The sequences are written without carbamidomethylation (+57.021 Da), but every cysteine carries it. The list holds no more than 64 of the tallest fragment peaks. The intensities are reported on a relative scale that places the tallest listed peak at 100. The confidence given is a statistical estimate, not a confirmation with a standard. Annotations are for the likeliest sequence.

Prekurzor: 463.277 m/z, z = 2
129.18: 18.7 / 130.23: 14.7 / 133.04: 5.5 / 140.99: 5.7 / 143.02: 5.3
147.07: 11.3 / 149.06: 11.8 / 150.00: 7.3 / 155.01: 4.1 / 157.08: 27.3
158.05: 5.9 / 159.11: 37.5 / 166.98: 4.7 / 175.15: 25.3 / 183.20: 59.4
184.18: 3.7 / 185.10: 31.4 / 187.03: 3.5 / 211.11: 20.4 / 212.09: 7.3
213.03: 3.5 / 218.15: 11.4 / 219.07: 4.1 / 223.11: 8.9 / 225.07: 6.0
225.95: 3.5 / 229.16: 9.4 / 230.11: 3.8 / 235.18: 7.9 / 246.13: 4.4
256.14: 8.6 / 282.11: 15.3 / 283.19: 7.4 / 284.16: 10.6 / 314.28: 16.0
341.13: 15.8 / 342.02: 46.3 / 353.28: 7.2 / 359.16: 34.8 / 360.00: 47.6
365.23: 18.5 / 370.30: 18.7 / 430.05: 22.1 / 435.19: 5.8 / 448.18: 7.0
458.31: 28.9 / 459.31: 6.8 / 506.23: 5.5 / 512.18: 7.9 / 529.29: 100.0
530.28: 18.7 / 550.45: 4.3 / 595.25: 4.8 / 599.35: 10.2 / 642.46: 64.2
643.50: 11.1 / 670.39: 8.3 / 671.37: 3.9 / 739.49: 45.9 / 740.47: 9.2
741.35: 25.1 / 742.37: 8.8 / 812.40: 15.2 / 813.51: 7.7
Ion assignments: 157.08 is y1-H2O, 159.11 is a2, 175.15 is y1, 187.03 is b2, 229.16 is y2-NH3, 246.13 is y2, 256.14 is a3, 284.16 is b3, 359.16 is y3, 370.30 is y7++, 458.31 is y4, 459.31 is y4 isotope, 529.29 is y5, 530.28 is y5 isotope, 642.46 is y6, 643.50 is y6 isotope, 739.49 is y7, 740.47 is y7 isotope
Best match: DAPLAVIAR (firm)
Modifications: none; Calculated monoisotopic mass: 924.5393 Da; Explained intensity: 45%; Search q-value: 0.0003; Protein match: Methyltransferase type 11 (MSMEI_4202, I7GD84); Protein positions: 141-149; Precursor neutral mass: 924.539 Da; Residues whose order the peaks leave open: D1-A2

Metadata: Organism of origin: Mycolicibacterium smegmatis. Experimental condition: material: whole cells; medium: Middlebrook 7H9; time: mid-exponential phase (OD600 0.8); genotype: nagA deletion mutant. The proteins had been digested by trypsin. Instrument | Orbitrap Fusion. Expect fragment mass errors of up to 0.5 m/z.